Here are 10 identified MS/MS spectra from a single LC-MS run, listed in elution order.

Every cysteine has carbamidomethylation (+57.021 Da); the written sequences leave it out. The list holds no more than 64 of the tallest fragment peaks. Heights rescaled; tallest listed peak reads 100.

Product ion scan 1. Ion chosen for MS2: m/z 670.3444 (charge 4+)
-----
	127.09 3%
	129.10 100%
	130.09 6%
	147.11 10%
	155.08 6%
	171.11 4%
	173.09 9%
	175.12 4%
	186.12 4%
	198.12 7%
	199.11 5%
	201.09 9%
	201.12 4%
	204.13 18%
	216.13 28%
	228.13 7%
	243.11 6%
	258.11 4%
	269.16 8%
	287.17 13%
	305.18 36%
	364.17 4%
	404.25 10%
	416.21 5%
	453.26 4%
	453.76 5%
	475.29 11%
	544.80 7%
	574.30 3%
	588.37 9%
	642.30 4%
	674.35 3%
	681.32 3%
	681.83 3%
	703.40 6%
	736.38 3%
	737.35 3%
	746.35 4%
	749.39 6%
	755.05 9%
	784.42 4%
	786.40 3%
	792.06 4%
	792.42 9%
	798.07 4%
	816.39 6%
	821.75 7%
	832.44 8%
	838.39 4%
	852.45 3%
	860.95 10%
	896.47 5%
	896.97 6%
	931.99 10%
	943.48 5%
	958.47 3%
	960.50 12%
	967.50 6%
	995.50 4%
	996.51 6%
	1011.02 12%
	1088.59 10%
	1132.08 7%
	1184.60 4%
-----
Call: SKAEGGQSAAAHSAHTVKQEDIAVTGK
Reliability: very strong, 99%
Protein match: Deubiquitinating protein VCPIP1 (VCPIP1, Q96JH7) | Residues whose order the peaks leave open: S1-K2, G5-Q7, S13-T16
Fragment annotation: 147.11 (y1); 204.13 (y2); 305.18 (y3); 404.25 (y4); 475.29 (y5); 588.37 (y6); 703.40 (y7); 832.44 (y8); 960.50 (y9); 1088.59 (y10); 544.80 (y10++); 792.42 (y15++); 860.95 (y16++); 574.30 (y16+++); 896.47 (y17++); 931.99 (y18++); 967.50 (y19++); 1011.02 (y20++); 674.35 (y20+++); 1132.08 (y23++); 755.05 (y23+++); 798.07 (y24+++); 821.75 (y25+++); 216.13 (b2); 287.17 (b3); 416.21 (b4); 816.39 (b9); 746.35 (b16++); 792.06 (b24+++); 129.10 (y1-H2O); 130.09 (y1-NH3); 186.12 (y2-H2O); 943.48 (y9-NH3); 198.12 (b2-H2O); 199.11 (b2-NH3); 269.16 (b3-H2O); 364.17 (b8-H2O++); 737.35 (b16-H2O++); 171.11 (int(AV)); 173.09 (int(AE-CO)); 201.09 (int(AE)); 201.12 (int(TV)); 243.11 (int(GGQ)); 258.11 (int(QE)); 896.97 (y17++ isotope)

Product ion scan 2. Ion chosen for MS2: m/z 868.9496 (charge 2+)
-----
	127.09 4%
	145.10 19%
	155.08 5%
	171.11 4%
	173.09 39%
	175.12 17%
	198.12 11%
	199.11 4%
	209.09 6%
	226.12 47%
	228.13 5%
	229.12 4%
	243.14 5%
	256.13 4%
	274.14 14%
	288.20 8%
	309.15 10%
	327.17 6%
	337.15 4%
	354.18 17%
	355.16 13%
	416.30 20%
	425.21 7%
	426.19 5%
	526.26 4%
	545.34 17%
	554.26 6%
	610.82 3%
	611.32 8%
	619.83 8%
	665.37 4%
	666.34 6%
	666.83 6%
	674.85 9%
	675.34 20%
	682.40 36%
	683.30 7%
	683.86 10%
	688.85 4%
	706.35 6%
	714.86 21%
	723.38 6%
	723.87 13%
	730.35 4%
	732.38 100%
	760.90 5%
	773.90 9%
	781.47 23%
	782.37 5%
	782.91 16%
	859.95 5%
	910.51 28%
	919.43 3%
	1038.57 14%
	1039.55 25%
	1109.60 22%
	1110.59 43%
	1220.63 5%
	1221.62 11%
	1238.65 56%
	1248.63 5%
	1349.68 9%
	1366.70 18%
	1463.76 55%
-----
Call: TATPQQAQ[Deamidated]EVHEKLR
Reliability: strong, 85%
Close rivals: TATPQQ[Deamidated]AQEVHEKLR [very weak, 15%]
The doubt is over which residue is modified.
Protein match: Triosephosphate isomerase (TPI1, P60174) | Residues whose order the peaks leave open: T1-A2
Fragment annotation (first sequence): 175.12 (y1); 288.20 (y2); 416.30 (y3); 545.34 (y4); 682.40 (y5); 781.47 (y6); 910.51 (y7); 1039.55 (y8); 1110.59 (y9); 1238.65 (y10); 619.83 (y10++); 1366.70 (y11); 683.86 (y11++); 1463.76 (y12); 732.38 (y12++); 782.91 (y13++); 173.09 (b2); 274.14 (b3); 665.37 (y5-NH3); 1220.63 (y10-H2O); 1221.62 (y10-NH3); 610.82 (y10-H2O++); 611.32 (y10-NH3++); 1349.68 (y11-NH3); 674.85 (y11-H2O++); 675.34 (y11-NH3++); 723.38 (y12-H2O++); 723.87 (y12-NH3++); 773.90 (y13-H2O++); 155.08 (b2-H2O); 256.13 (b3-H2O); 145.10 (a2); 859.95 (p-H2O++); 171.11 (int(TP-CO)); 198.12 (int(PQ-CO)); 199.11 (int(TP)); 226.12 (int(PQ)); 229.12 (int(EV)); 309.15 (int(TPQ-H2O)); 327.17 (int(TPQ)); 354.18 (int(PQQ)); 425.21 (int(PQQA)); 554.26 (int(PQQAQ[Deamidated])); 683.30 (int(PQQAQ[Deamidated]E))

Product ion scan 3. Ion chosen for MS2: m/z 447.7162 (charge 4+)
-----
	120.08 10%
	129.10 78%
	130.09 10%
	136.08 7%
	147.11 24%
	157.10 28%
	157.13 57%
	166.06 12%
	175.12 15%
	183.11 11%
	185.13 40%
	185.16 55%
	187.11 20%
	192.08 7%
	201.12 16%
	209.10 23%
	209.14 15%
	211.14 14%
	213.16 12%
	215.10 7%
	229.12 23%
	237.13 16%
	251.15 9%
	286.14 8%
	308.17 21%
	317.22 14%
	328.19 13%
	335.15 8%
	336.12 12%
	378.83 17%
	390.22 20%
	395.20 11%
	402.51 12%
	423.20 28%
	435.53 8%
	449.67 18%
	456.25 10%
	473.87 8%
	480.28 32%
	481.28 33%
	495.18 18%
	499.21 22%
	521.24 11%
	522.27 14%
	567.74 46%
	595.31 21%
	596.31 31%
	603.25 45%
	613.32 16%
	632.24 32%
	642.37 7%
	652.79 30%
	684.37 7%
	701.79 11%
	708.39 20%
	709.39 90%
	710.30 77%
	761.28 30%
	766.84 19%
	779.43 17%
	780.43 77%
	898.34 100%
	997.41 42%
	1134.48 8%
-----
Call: [Carbamyl]-LVLDVAHVHEHCCR
Reliability: very strong, 99%
Protein match: Alpha-fetoprotein (AFP, P02771) | Residues whose order the peaks leave open: none
Fragment annotation: 175.12 (y1); 335.15 (y2); 495.18 (y3); 632.24 (y4); 761.28 (y5); 898.34 (y6); 449.67 (y6++); 997.41 (y7); 499.21 (y7++); 567.74 (y8++); 378.83 (y8+++); 603.25 (y9++); 402.51 (y9+++); 652.79 (y10++); 435.53 (y10+++); 710.30 (y11++); 473.87 (y11+++); 766.84 (y12++); 157.10 (b1); 701.79 (y11-NH3++); 129.10 (a1); 185.16 (int(VL-CO)); 187.11 (int(DV-CO)); 201.12 (int(LD-CO)); 209.10 (int(AH)); 209.14 (int(HV-CO)); 213.16 (int(VL)); 215.10 (int(DV)); 229.12 (int(LD)); 237.13 (int(HV)); 286.14 (int(DVA)); 308.17 (int(VAH)); 328.19 (int(VLD)); 423.20 (int(DVAH))

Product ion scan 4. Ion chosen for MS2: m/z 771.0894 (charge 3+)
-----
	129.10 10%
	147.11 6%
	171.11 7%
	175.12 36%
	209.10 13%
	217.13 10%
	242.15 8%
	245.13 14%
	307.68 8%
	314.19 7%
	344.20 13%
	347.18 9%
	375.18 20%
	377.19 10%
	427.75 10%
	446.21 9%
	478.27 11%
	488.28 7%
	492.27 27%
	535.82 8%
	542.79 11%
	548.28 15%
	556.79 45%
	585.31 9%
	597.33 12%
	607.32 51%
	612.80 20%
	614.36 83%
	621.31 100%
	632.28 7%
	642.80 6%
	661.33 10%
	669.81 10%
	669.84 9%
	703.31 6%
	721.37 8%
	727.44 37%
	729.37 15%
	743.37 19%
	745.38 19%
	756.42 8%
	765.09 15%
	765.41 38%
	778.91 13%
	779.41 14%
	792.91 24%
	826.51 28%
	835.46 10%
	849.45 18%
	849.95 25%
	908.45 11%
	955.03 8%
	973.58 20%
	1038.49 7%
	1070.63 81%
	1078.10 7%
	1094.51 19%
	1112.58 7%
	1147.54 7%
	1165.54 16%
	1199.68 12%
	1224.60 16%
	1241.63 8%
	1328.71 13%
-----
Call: RRKGEVQEEEPFVLPLTQR
Reliability: very strong, 99%
Protein match: Titin (TTN, Q8WZ42) | Residues whose order the peaks leave open: R1-E5, V6-Q7, P15-Q18
Fragment annotation: 175.12 (y1); 614.36 (y5); 307.68 (y5++); 727.44 (y6); 826.51 (y7); 973.58 (y8); 1070.63 (y9); 535.82 (y9++); 1199.68 (y10); 1328.71 (y11); 314.19 (b5++); 427.75 (b7++); 492.27 (b8++); 1112.58 (b9); 556.79 (b9++); 621.31 (b10++); 669.84 (b11++); 743.37 (b12++); 792.91 (b13++); 849.45 (b14++); 597.33 (y5-NH3); 548.28 (b9-NH3++); 1224.60 (b10-NH3); 612.80 (b10-NH3++); 661.33 (b11-NH3++); 765.09 (p-H2O+++); 765.41 (p-NH3+++); 217.13 (int(PF-CO)); 245.13 (int(PF)); 344.20 (int(PFV)); 849.95 (b14++ isotope)

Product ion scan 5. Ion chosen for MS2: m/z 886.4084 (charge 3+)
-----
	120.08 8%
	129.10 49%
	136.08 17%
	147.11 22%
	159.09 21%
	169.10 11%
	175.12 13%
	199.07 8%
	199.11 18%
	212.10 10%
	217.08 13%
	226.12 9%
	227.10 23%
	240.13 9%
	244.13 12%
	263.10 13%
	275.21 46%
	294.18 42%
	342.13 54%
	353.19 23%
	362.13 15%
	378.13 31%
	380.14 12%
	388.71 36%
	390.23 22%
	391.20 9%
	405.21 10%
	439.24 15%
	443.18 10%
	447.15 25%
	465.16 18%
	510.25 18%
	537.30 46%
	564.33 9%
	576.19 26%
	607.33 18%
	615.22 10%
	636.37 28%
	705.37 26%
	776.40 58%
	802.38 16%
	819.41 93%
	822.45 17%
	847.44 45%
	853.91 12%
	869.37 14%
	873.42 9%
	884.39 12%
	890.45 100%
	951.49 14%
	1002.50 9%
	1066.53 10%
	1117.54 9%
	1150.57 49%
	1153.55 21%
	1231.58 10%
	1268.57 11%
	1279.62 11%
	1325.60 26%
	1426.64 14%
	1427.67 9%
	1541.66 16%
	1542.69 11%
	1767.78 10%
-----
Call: [Carbamyl]-APARPAPDAPEDTGDSDEWVFDKK
Reliability: very strong, 99%
Protein match: Myosin-binding protein C, cardiac-type (MYBPC3, Q14896) | Residues whose order the peaks leave open: A1-P2, A3-R4, P5-A6, P7-D8, P10-E11, S16-D17
Fragment annotation: 147.11 (y1); 275.21 (y2); 390.23 (y3); 537.30 (y4); 636.37 (y5); 822.45 (y6); 951.49 (y7); 1153.55 (y9); 1268.57 (y10); 1325.60 (y11); 1426.64 (y12); 1541.66 (y13); 884.39 (y15++); 212.10 (b2); 439.24 (b4); 607.33 (b6); 819.41 (b8); 890.45 (b9); 1231.58 (b12); 129.10 (y1-H2O); 802.38 (b8-NH3); 873.42 (b9-NH3); 169.10 (int(PA)); 199.07 (int(DT-H2O)); 199.11 (int(PE-CO)); 217.08 (int(DT)); 227.10 (int(PE)); 244.13 (int(DK)); 263.10 (int(FD)); 342.13 (int(PED)); 391.20 (int(FDK)); 443.18 (int(PEDT)); 615.22 (int(PEDTGD)); 120.08 (Imm-F); 159.09 (Imm-W)

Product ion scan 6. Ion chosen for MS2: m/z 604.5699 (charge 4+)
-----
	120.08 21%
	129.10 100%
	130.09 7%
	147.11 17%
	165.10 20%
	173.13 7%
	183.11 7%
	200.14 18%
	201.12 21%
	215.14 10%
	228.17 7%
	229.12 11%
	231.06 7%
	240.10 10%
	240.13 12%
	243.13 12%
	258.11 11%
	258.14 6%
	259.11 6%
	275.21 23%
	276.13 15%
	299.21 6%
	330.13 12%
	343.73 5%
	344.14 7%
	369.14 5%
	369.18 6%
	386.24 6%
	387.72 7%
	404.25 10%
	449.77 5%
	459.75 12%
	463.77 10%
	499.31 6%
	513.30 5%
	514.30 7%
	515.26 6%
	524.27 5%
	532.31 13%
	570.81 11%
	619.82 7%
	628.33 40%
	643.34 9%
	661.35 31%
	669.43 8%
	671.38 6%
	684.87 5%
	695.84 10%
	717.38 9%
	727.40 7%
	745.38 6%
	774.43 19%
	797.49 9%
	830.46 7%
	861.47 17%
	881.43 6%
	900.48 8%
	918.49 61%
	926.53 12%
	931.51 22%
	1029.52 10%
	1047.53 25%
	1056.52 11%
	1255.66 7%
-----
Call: AKVKLEQQ[Deamidated]VDDLEGSLEQEKK
Reliability: strong, 90%
Close rivals: AKVKLEQ[Deamidated]QVDDLEGSLEQEKK [very weak, 10%]
The doubt is over which residue is modified.
Protein match: Myosin-7 (MYH7, P12883) | Residues whose order the peaks leave open: A1-K2, K4-E6
Fragment annotation (first sequence): 147.11 (y1); 275.21 (y2); 404.25 (y3); 532.31 (y4); 661.35 (y5); 774.43 (y6); 387.72 (y6++); 861.47 (y7); 918.49 (y8); 459.75 (y8++); 1047.53 (y9); 524.27 (y9++); 695.84 (y12++); 745.38 (y13++); 200.14 (b2); 299.21 (b3); 669.43 (b6); 797.49 (b7); 926.53 (b8); 463.77 (b8++); 513.30 (b9++); 570.81 (b10++); 1255.66 (b11); 628.33 (b11++); 684.87 (b12++); 129.10 (y1-H2O); 130.09 (y1-NH3); 386.24 (y3-H2O); 514.30 (y4-H2O); 258.14 (y4-NH3++); 643.34 (y5-H2O); 900.48 (y8-H2O); 1029.52 (y9-H2O); 515.26 (y9-H2O++); 183.11 (b2-NH3); 619.82 (b11-NH3++); 173.13 (int(SL-CO)); 201.12 (int(SL)); 215.14 (int(LE-CO)); 228.17 (int(KV)); 229.12 (int(Q[Deamidated]V)); 231.06 (int(DD)); 240.10 (int(EQ-H2O)); 243.13 (int(LE)); 258.11 (int(EQ)); 330.13 (int(VDD)); 344.14 (int(Q[Deamidated]VD))

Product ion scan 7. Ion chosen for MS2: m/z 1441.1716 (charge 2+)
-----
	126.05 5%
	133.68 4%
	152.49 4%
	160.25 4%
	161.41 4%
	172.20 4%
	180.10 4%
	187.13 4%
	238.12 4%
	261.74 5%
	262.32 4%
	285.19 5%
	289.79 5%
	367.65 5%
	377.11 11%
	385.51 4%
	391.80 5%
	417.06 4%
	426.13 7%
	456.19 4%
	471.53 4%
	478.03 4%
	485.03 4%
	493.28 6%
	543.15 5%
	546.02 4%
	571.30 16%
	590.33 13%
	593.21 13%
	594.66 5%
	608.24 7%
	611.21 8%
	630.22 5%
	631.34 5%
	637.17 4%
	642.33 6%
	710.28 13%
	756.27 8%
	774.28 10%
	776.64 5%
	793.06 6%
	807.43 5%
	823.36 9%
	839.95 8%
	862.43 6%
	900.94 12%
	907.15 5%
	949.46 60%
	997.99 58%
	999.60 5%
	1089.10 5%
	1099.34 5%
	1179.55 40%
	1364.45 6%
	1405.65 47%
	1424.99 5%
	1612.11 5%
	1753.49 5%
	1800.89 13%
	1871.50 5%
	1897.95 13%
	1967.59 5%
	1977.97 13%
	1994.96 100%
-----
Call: GGM[Oxidation]DYAYIPPPGLQPEPGYGYAPNQGR
Reliability: strong, 90%
Protein match: Lipoma-preferred partner (LPP, Q93052) | Residues whose order the peaks leave open: G1-D4, Y5-A6, P11-Q14, P15-E16, P17-Y19, G20-Y21, P23-R27
Fragment annotation: 571.30 (y5); 642.33 (y6); 862.43 (y8); 1179.55 (y11); 1405.65 (y13); 1800.89 (y17); 900.94 (y17++); 949.46 (y18++); 1994.96 (y19); 997.99 (y19++); 377.11 (b4); 611.21 (b6); 774.28 (b7); 1977.97 (y19-NH3); 593.21 (b6-H2O); 710.28 (b7-CH4SO); 756.27 (b7-H2O); 823.36 (b8-CH4SO); 426.13 (int(M[Oxidation]DY)); 493.28 (int(PPGLQ)); 590.33 (int(PPPGLQ))

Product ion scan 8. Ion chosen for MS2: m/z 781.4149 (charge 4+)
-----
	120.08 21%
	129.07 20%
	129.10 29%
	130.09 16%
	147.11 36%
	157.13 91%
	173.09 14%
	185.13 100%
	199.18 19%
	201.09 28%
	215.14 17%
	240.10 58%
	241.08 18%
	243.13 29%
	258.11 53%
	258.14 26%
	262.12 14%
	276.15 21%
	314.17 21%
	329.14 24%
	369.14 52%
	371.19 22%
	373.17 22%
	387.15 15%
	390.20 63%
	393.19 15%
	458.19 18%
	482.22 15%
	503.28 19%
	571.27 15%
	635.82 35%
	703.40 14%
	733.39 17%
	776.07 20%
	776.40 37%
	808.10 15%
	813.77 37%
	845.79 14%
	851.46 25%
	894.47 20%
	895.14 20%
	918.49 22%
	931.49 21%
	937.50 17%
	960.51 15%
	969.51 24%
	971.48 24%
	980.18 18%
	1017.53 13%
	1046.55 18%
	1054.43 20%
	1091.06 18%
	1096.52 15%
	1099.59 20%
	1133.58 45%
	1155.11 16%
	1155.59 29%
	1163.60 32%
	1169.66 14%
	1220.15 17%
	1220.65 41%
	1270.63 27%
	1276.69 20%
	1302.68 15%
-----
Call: LAEQELIETSERVQLLHSQNTSLINQ[Deamidated]K
Reliability: strong, 95%
Residues whose order the peaks leave open: L1-A2, E8-L16, N20-T21, S22-L23
Fragment annotation: 147.11 (y1); 276.15 (y2); 390.20 (y3); 503.28 (y4); 703.40 (y6); 918.49 (y8); 1046.55 (y9); 1133.58 (y10); 1270.63 (y11); 635.82 (y11++); 1163.60 (y20++); 776.07 (y20+++); 1220.15 (y21++); 813.77 (y21+++); 1276.69 (y22++); 851.46 (y22+++); 894.47 (y23+++); 980.18 (y25+++); 185.13 (b2); 314.17 (b3); 571.27 (b5); 129.10 (y1-H2O); 130.09 (y1-NH3); 258.14 (y2-H2O); 373.17 (y3-NH3); 157.13 (a2); 173.09 (int(AE-CO)); 201.09 (int(AE)); 215.14 (int(EL-CO)); 240.10 (int(EQ-H2O)); 243.13 (int(EL)); 258.11 (int(EQ)); 329.14 (int(AEQ)); 369.14 (int(EQE-H2O)); 371.19 (int(QEL)); 387.15 (int(EQE)); 458.19 (int(AEQE)); 776.40 (y20+++ isotope); 1220.65 (y21++ isotope)

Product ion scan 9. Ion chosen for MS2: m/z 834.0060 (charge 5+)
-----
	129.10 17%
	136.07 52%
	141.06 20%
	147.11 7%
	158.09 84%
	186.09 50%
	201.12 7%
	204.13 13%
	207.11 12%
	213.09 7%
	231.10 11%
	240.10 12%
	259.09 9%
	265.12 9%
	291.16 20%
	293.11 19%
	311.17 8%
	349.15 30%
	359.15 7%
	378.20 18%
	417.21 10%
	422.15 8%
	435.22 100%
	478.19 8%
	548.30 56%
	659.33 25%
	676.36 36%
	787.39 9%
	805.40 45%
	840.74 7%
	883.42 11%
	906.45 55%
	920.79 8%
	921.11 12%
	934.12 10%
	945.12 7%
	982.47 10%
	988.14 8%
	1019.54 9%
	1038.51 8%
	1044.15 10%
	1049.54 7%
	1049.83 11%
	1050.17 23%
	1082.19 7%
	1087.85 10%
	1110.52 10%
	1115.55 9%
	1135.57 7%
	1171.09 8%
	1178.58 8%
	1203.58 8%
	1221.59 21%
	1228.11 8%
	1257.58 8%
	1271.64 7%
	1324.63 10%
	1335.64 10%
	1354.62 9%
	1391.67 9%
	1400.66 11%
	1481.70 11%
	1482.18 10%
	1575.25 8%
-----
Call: NAYEESLEHLETFKRENKNLQEEISDLTEQLGSSGK
Reliability: strong, 90%
Protein match: Myosin-7 (MYH7, P12883) | Residues whose order the peaks leave open: N1-A2, E5-N17, K18-I24, S25-D26
Fragment annotation: 147.11 (y1); 204.13 (y2); 291.16 (y3); 378.20 (y4); 435.22 (y5); 548.30 (y6); 676.36 (y7); 805.40 (y8); 906.45 (y9); 1019.54 (y10); 1221.59 (y12); 1038.51 (y19++); 186.09 (b2); 349.15 (b3); 478.19 (b4); 982.47 (b24+++); 1049.83 (b26+++); 129.10 (y1-H2O); 417.21 (y5-H2O); 659.33 (y7-NH3); 787.39 (y8-H2O); 1203.58 (y12-H2O); 158.09 (a2); 201.12 (int(SL)); 213.09 (int(ET-H2O)); 231.10 (int(ET)); 259.09 (int(EE)); 265.12 (int(YE-CO)); 293.11 (int(YE)); 359.15 (int(TEQ)); 422.15 (int(YEE)); 136.07 (Imm-Y); 1050.17 (b26+++ isotope)

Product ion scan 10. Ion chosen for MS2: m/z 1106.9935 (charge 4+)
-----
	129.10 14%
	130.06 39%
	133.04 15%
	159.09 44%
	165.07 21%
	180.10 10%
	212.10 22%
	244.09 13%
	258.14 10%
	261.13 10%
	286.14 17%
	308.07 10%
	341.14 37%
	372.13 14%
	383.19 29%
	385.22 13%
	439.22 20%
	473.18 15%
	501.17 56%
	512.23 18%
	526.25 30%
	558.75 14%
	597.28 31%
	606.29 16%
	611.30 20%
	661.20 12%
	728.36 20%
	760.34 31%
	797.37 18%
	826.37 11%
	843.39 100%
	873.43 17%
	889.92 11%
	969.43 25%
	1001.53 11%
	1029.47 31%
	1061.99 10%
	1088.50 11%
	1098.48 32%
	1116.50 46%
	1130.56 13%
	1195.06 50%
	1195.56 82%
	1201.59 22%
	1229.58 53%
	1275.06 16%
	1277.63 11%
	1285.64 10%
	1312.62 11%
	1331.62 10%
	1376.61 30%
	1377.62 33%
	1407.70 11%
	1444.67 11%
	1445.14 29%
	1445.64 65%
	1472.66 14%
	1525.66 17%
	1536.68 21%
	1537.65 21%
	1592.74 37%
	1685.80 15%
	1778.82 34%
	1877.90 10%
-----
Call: RVETNQDWSLM[Oxidation]CPNECPGLDEVWGEEFEKLYASYEK
Reliability: very strong, 99%
Protein match: Ribonucleoside-diphosphate reductase large subunit (RRM1, P23921) | Residues whose order the peaks leave open: R1-E3, T4-Q6, P13-E15, P17-V22, G24-E26, Y34-K36
Fragment annotation: 439.22 (y3); 526.25 (y4); 597.28 (y5); 760.34 (y6); 873.43 (y7); 1001.53 (y8); 1130.56 (y9); 1277.63 (y10); 1592.74 (y13); 1778.82 (y14); 889.92 (y14++); 1195.06 (y20++); 1275.06 (y21++); 1445.14 (y24++); 385.22 (b3); 728.36 (b6); 843.39 (b7); 1029.47 (b8); 1116.50 (b9); 558.75 (b9++); 1229.58 (b10); 1376.61 (b11); 129.10 (y1-H2O); 258.14 (y2-H2O); 1098.48 (b9-H2O); 606.29 (b10-H2O++); 1312.62 (b11-CH4SO); 1472.66 (b12-CH4SO); 1088.50 (a9); 1201.59 (a10); 212.10 (int(PN)); 244.09 (int(QD)); 261.13 (int(LM[Oxidation])); 286.14 (int(GLD)); 308.07 (int(M[Oxidation]C)); 341.14 (int(PNE)); 372.13 (int(CPN)); 383.19 (int(PGLD)); 501.17 (int(CPNE)); 512.23 (int(PGLDE)); 611.30 (int(PGLDEV)); 133.04 (Imm-C(cam)); 159.09 (Imm-W); 1195.56 (y20++ isotope); 1377.62 (b11 isotope); 1445.64 (y24++ isotope)

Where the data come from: The sample was obtained from Homo sapiens. Conditions of this sample: clinical group: histologically normal; time: fetal; material: heart; extract: basic reversed-phase peptide fractionation; method: basic reversed-phase fractionation, LTQ Orbitrap Elite; fraction: 05. Digested with trypsin. Fragmentation was carried out by HCD.